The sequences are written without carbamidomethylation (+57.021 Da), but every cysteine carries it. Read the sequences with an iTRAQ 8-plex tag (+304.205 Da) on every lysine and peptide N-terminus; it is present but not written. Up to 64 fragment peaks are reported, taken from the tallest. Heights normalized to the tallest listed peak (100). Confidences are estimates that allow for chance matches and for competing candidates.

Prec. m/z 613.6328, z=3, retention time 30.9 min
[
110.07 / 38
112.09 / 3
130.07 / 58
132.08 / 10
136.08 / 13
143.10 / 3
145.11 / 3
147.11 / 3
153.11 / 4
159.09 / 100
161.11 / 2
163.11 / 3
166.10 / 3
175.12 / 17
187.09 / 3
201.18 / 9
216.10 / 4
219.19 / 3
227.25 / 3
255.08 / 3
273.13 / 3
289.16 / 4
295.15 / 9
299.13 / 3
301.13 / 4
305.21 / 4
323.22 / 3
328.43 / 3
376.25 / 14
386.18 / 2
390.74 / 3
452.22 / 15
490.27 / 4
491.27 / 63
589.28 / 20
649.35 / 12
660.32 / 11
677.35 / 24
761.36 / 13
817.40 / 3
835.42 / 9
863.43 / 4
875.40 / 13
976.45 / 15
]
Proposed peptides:
1) ADWWTNTAHYNR, probability 99%
PTMs: only the fixed ones
Elemental formula: C76[13C]7H115N24[15N]O23
Monoisotopic mass: 1837.8803 Da
Mass error: -2.0 ppm
Share of listed intensity explained: 73%
Bonds covered: 11 of 11
Residues the ladder does not order: none
Fragment assignments:
- imm W, 159.09
- b2, 491.27
- imm H, 110.07
- b3, 677.35
- y4, 589.28
- y1, 175.12
- y3, 452.22
- y8, 976.45
- b1, 376.25
- imm Y, 136.08
- y7, 875.40
- y6, 761.36
- a3, 649.35
- y5, 660.32
- y4++, 295.15
- tag ion, 305.21
- b4, 863.43
- int TN, 216.10
- y2, 289.16
- imm R-NH3, 112.09

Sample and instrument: Cleavage enzyme: trypsin. The mass spectrometer used for acquisition was Q Exactive.